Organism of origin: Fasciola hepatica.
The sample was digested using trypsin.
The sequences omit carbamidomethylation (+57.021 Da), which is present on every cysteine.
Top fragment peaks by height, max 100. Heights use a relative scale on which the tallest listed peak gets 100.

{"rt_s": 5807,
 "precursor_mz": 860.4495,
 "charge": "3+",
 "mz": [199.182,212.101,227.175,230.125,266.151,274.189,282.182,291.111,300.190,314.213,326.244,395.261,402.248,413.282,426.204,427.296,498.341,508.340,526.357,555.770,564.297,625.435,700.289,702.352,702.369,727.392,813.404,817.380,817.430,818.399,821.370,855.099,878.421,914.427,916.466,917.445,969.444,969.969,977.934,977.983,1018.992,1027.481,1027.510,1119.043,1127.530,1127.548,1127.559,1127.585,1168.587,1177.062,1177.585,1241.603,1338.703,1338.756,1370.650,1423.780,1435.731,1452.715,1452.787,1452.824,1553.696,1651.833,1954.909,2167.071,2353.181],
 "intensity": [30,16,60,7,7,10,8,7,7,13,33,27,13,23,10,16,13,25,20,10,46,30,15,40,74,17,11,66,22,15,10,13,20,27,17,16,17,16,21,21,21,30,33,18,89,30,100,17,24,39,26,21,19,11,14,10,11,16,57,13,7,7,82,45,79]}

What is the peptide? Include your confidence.
ILVSLVQANRDENPNVDWNQVR (confidence 0.99)

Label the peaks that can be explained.
199.182 a2, 212.101 int(NP), 227.175 b2, 274.189 y2, 326.244 b3, 395.261 b4-H2O, 402.248 y3, 413.282 b4, 508.340 b5-H2O, 526.357 b5, 555.770 y9-NH3++, 625.435 b6, 702.369 y5, 817.380 y6, 878.421 y14++, 916.466 y7, 969.444 y16-NH3++, 1018.992 y17-NH3++, 1027.481 y17++, 1119.043 y19-NH3++, 1127.548 y19++, 1127.559 y9, 1168.587 y20-NH3++, 1241.603 y10, 1338.756 b12, 1370.650 y11, 1435.731 b13-NH3, 1452.787 b13, 1954.909 y16, 2167.071 y18, 2353.181 y20